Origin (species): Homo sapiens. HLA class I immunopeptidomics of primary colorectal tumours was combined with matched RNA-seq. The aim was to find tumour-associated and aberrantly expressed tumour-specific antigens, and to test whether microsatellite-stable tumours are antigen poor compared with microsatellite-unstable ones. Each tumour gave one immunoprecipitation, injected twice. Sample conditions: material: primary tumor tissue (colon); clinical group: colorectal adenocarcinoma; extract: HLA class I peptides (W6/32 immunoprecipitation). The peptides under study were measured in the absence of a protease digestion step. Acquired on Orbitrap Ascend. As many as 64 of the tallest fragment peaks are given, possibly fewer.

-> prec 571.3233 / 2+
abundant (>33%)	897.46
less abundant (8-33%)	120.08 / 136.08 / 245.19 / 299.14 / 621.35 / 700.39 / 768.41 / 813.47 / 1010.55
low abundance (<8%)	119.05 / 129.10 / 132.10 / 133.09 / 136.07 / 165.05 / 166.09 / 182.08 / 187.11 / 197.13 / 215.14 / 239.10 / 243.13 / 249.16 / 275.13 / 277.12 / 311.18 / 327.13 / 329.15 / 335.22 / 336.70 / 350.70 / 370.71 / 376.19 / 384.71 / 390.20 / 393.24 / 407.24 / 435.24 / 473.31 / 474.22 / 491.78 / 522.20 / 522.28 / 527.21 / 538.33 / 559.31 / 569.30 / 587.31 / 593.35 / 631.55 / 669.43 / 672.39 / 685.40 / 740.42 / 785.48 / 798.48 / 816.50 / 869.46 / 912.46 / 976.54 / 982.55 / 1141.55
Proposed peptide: RHVEVFELL - 0.99
PTMs: none
Elemental formula: C53H84N14O14
Mass error: +2.5 ppm
Share of listed intensity explained: 56%
Backbone bonds with an ion: 6 of 8
Taxon: Homo sapiens
Precursor neutral mass: 1140.632 Da
Order not fixed by the main ion series: R1-V3
Explained peaks:
mz,ion
897.46,b(7)
621.35,b(5)
120.08,Imm-F
768.41,b(6)
1010.55,b(8)
245.19,y(2)
869.46,a(7)
522.28,b(4)
277.12,internal-FE
384.71,b(6) 2+
311.18,b(5) 2+
132.10,y(1)
982.55,a(8)
393.24,b(3)
390.20,internal-FEL
376.19,internal-EVF
215.14,internal-EL-CO
243.13,internal-EL
740.42,a(6)